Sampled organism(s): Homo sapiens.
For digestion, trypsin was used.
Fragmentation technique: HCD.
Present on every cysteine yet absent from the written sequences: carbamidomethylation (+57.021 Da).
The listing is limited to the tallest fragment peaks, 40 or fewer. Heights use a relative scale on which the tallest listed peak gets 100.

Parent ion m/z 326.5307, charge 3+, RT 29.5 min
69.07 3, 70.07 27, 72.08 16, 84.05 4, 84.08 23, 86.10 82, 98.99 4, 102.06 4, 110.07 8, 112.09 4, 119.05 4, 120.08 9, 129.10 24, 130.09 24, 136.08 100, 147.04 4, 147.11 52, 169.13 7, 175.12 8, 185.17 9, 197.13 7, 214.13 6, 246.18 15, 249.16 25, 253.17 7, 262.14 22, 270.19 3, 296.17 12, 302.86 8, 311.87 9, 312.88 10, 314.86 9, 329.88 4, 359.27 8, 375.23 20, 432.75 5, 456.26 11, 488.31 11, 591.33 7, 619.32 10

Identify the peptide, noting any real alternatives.
IREGYLVK [very high, 99%]

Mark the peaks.
| m/z | ion |
|---|---|
| 147.11 | y1 |
| 246.18 | y2 |
| 359.27 | y3 |
| 432.75 | y7++ |
| 270.19 | b2 |
| 456.26 | b4 |
| 619.32 | b5 |
| 129.10 | y1-H2O |
| 130.09 | y1-NH3 |
| 253.17 | b2-NH3 |
| 591.33 | a5 |
| 72.08 | imm V |
| 84.05 | imm E-H2O |
| 84.08 | imm K-NH3 |
| 86.10 | imm L/I |
| 102.06 | imm E |
| 112.09 | imm R-NH3 |
| 136.08 | imm Y |

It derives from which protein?
Pleckstrin (PLEK, P08567), residues 6 to 13.

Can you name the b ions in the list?
b2, b4 and b5.

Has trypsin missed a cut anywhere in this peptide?
1 found, after R2.

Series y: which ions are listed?
y1, y2, y3 and y7.